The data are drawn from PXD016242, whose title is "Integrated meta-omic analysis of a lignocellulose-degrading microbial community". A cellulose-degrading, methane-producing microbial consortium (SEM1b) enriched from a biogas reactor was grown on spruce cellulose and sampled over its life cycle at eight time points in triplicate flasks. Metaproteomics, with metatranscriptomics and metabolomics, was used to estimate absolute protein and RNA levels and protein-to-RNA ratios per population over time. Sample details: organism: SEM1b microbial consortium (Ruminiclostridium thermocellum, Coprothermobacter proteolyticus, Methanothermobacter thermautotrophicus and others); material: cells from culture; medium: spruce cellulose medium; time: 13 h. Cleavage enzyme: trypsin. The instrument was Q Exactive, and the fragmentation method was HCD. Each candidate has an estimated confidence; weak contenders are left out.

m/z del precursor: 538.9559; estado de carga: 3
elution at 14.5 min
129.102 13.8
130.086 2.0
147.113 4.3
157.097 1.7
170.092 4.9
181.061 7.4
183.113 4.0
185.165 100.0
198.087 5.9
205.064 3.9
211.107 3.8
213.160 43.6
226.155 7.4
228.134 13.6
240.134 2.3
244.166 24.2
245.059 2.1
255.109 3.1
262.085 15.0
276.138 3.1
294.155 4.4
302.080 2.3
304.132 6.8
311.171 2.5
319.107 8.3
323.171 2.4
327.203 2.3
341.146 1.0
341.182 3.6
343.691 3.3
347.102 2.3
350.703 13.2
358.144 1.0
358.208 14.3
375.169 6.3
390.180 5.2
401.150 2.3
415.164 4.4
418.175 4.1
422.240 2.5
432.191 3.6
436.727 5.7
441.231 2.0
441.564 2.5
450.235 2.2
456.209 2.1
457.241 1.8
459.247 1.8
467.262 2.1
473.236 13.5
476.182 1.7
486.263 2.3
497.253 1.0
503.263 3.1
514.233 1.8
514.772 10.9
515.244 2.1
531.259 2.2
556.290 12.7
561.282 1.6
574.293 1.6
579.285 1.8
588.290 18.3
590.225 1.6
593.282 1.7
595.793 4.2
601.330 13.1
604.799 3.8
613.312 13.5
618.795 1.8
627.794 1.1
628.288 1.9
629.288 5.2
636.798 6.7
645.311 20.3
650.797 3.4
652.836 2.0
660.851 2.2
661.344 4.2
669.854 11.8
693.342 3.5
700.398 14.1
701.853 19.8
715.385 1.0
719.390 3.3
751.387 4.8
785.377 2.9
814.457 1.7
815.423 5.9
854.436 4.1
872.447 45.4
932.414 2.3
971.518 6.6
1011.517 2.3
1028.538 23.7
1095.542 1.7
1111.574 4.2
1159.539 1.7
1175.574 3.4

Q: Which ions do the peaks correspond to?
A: 129.102 = y1-H2O; 130.086 = y1-NH3; 147.113 = y1; 157.097 = int. GV; 185.165 = a2; 205.064 = int. M(+15.99)G; 213.160 = b2; 226.155 = y2-H2O; 228.134 = int. LN; 244.166 = y2; 262.085 = int. NM(+15.99); 304.132 = int. M(+15.99)GV; 319.107 = int. NM(+15.99)G; 327.203 = int. VLN; 341.182 = y3-NH3; 350.703 = y6 2+; 358.208 = y3; 375.169 = int. LNM(+15.99); 418.175 = int. NM(+15.99)GV; 432.191 = int. LNM(+15.99)G; 436.727 = y8 2+; 456.209 = y4-NH3; 457.241 = int. VKDN; 473.236 = y4; 486.263 = y9 2+; 514.772 = y10 2+; 556.290 = y11-CH4SO 2+; 579.285 = y11-H2O 2+; 588.290 = y11 2+; 601.330 = y5; 613.312 = y12-CH4SO 2+; 636.798 = y12-NH3 2+; 645.311 = y12 2+; 669.854 = y13-CH4SO 2+; 693.342 = y13-NH3 2+; 700.398 = y6; 701.853 = y13 2+; 719.390 = y14-CH4SO 2+; 751.387 = y14 2+; 815.423 = y7; 854.436 = y8-H2O; 872.447 = y8; 971.518 = y9; 1011.517 = y10-NH3; 1028.538 = y10; 1111.574 = y11-CH4SO; 1175.574 = y11

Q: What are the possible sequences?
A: IVLNM(+15.99)GVGDVKDNPK
Posterior probability: 0.99

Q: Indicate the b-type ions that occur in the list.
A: b2.

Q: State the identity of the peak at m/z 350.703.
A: The annotation at m/z 350.703 is y6 2+, which stands for the last 6 residues (VKDNPK), charge 2+.

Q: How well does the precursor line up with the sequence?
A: That is an error of +0.7 ppm, since the calculated m/z is 538.9555.

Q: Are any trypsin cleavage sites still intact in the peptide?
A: 1 skipped, after K11.